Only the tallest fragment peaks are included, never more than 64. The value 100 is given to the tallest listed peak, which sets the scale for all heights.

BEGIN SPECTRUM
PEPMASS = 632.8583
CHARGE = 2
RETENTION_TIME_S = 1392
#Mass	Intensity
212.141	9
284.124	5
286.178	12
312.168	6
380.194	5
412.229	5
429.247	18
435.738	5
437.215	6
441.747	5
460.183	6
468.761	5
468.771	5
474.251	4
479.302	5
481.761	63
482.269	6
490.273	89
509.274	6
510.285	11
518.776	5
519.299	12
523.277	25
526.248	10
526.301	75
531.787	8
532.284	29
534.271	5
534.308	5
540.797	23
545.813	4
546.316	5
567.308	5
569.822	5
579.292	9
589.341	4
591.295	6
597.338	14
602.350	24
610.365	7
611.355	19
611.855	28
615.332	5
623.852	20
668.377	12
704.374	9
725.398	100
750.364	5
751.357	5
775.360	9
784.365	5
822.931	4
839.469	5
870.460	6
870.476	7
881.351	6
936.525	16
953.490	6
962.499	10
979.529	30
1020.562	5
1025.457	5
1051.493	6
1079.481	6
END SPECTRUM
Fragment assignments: 286.18 b(3), 312.17 internal PR(cit)G, 380.19 internal PPGQ, 429.25 y(4), 441.75 y(9)++, 481.76 y(10)-NH3++, 490.27 y(10)++, 509.27 y(5)-NH3, 526.30 y(5), 531.79 y(11)-H2O++, 532.28 y(11)-NH3++, 540.80 y(11)++, 567.31 y(12)-H2O++, 597.34 b(6), 623.85 p-H2O++, 668.38 b(7), 725.40 y(8), 979.53 y(10)
Match: IATPR(cit)GAAPPGQK, probable, 90%
Mods: citrullination on R5
Molecular formula: C55H93N17O17
Explained intensity: 59%
Bond coverage: 8 of 12
Precursor neutral mass: 1263.702 Da
Order taken from the database: I1-A2, P10-K13

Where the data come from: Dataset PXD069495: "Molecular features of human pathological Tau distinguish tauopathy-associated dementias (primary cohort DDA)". Sample species: Homo sapiens. Experimental condition: material: cerebral cortex; clinical group: Alzheimer disease; extract: sarkosyl-insoluble fraction. Protein digestion was performed with trypsin. Note that the instrument was timsTOF Pro.